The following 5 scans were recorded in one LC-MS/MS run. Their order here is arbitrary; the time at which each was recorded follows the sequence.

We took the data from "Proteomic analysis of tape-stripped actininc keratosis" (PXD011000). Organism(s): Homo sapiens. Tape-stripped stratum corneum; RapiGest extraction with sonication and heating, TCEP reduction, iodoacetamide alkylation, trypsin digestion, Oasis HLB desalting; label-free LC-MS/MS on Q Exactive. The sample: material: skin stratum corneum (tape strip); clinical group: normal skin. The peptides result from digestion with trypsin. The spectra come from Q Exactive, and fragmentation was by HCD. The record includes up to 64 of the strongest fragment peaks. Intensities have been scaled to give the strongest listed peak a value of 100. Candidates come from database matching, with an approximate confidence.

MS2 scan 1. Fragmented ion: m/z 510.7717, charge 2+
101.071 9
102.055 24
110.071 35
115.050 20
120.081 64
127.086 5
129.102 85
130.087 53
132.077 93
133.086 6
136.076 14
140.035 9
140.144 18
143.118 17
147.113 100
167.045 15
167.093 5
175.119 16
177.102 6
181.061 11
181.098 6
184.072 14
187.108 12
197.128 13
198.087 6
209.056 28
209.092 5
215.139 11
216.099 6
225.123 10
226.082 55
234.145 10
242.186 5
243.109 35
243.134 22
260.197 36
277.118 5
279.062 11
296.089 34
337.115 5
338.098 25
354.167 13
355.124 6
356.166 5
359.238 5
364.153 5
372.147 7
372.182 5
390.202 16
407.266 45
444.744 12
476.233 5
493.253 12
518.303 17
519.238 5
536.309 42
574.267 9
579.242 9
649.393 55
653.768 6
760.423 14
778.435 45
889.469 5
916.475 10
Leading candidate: NQEIEFLK (0.99)
Fragment assignments: 101.071 is imm(Q) | 102.055 is imm(E) | 120.081 is imm(F) | 129.102 is y1-H2O | 130.087 is y1-NH3 | 147.113 is y1 | 215.139 is int. EI-CO | 225.123 is int. EI-H2O | 226.082 is b2-NH3 | 242.186 is y2-H2O | 243.109 is b2 | 243.134 is int. EI | 260.197 is y2 | 277.118 is int. EF | 355.124 is b3-NH3 | 390.202 is int. IEF | 407.266 is y3 | 444.744 is y7-H2O(2+) | 518.303 is y4-H2O | 536.309 is y4 | 649.393 is y5 | 760.423 is y6-H2O | 778.435 is y6 | 889.469 is y7-NH3
RT: 90.6 min

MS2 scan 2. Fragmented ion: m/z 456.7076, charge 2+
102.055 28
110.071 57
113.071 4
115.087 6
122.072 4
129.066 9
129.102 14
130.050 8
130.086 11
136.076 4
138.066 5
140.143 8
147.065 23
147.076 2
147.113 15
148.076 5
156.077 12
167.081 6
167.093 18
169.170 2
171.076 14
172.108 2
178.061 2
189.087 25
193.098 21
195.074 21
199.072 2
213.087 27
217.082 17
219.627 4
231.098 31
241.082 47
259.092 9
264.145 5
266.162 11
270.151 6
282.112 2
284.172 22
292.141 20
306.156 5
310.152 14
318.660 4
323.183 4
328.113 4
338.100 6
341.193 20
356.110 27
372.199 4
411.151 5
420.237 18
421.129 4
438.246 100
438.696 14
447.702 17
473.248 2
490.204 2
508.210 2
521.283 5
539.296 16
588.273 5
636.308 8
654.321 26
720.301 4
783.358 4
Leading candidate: EEDTPGHK (0.99)
Fragment assignments: 102.055 is a1 | 110.071 is imm(H) | 129.102 is y1-H2O | 130.086 is y1-NH3 | 147.113 is y1 | 189.087 is int. DT-CO | 199.072 is int. DT-H2O | 217.082 is int. DT | 219.627 is y4(2+) | 231.098 is a2 | 241.082 is b2-H2O | 259.092 is b2 | 266.162 is y2-H2O | 270.151 is y5(2+) | 284.172 is y2 | 292.141 is int. PGH | 318.660 is y6-H2O(2+) | 323.183 is y3-H2O | 341.193 is y3 | 356.110 is b3-H2O | 420.237 is y4-H2O | 438.246 is y4 | 447.702 is precursor-H2O(2+) | 521.283 is y5-H2O | 539.296 is y5 | 636.308 is y6-H2O | 654.321 is y6 | 783.358 is y7
RT: 33.7 min

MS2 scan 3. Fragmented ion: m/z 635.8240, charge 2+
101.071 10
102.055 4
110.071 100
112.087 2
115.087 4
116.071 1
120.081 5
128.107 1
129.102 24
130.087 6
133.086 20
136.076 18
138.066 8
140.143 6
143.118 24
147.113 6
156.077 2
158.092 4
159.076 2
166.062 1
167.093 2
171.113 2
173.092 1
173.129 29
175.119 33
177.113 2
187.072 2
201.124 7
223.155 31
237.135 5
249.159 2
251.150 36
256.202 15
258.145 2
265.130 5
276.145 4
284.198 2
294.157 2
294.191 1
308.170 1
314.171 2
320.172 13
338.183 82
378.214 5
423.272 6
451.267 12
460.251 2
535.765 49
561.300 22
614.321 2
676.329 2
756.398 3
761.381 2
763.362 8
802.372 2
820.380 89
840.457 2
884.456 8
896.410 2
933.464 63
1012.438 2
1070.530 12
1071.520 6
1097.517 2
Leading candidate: TVHLGSDTLGDR (0.99)
Fragment assignments: 110.071 is imm(H) | 112.087 is imm(R-NH3) | 143.118 is int. LG-CO | 158.092 is y1-NH3 | 171.113 is int. LG | 173.129 is a2 | 175.119 is y1 | 201.124 is b2 | 223.155 is int. HL-CO | 237.135 is int. VH | 251.150 is int. HL | 258.145 is int. LGS | 308.170 is int. HLG | 320.172 is b3-H2O | 338.183 is b3 | 423.272 is a4 | 451.267 is b4 | 460.251 is y4 | 535.765 is y10(2+) | 561.300 is y5 | 676.329 is y6 | 763.362 is y7 | 802.372 is y8-H2O | 820.380 is y8 | 933.464 is y9 | 1070.530 is y10
RT: 72.0 min

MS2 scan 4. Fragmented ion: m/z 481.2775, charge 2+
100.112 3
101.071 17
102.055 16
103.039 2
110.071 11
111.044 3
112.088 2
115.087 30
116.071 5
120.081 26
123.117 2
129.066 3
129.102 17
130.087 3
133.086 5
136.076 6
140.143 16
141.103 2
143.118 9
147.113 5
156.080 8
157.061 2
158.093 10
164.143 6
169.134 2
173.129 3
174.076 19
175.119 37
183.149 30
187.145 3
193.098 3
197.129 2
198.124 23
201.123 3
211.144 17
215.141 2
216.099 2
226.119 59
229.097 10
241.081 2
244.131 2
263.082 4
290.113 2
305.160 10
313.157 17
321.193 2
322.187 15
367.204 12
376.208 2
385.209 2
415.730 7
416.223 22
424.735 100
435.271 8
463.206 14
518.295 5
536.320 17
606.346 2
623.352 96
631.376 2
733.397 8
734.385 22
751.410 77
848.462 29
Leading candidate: LPQSTLFR (0.99)
Fragment assignments: 101.071 is imm(Q) | 112.088 is imm(R-NH3) | 120.081 is imm(F) | 158.093 is y1-NH3 | 175.119 is y1 | 183.149 is a2 | 187.145 is int. TL-CO | 197.129 is int. TL-H2O | 198.124 is int. PQ-CO | 211.144 is b2 | 215.141 is int. TL | 216.099 is int. QS | 226.119 is int. PQ | 305.160 is y2-NH3 | 321.193 is b3-H2O | 322.187 is y2 | 367.204 is y6-H2O(2+) | 376.208 is y6(2+) | 415.730 is y7-H2O(2+) | 416.223 is y7-NH3(2+) | 424.735 is y7(2+) | 435.271 is y3 | 536.320 is y4 | 623.352 is y5 | 733.397 is y6-H2O | 734.385 is y6-NH3 | 751.410 is y6 | 848.462 is y7
RT: 89.4 min

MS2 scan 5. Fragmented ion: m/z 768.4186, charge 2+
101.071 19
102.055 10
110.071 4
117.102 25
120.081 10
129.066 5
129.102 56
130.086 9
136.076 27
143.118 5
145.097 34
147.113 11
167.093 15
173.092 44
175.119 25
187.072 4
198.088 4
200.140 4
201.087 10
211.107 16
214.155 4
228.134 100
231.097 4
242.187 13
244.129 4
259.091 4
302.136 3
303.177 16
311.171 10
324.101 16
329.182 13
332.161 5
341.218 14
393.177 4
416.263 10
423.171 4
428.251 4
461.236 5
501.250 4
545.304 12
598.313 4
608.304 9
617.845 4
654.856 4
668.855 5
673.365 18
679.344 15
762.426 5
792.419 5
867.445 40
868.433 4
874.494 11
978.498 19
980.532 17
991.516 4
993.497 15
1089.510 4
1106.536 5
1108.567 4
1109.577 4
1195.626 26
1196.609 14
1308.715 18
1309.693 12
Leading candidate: VQISQLH[Carbamidomethyl]QEIQR (0.90)
Fragment assignments: 101.071 is imm(Q) | 102.055 is imm(E) | 110.071 is imm(H) | 175.119 is y1 | 200.140 is a2 | 211.107 is b2-NH3 | 228.134 is b2 | 303.177 is y2 | 311.171 is int. QIS-H2O | 329.182 is int. QIS | 341.218 is b3 | 416.263 is y3 | 428.251 is b4 | 545.304 is y4 | 598.313 is y9(2+) | 654.856 is y10(2+) | 673.365 is y5 | 867.445 is y6 | 980.532 is y7 | 1195.626 is y9 | 1308.715 is y10
RT: 75.5 min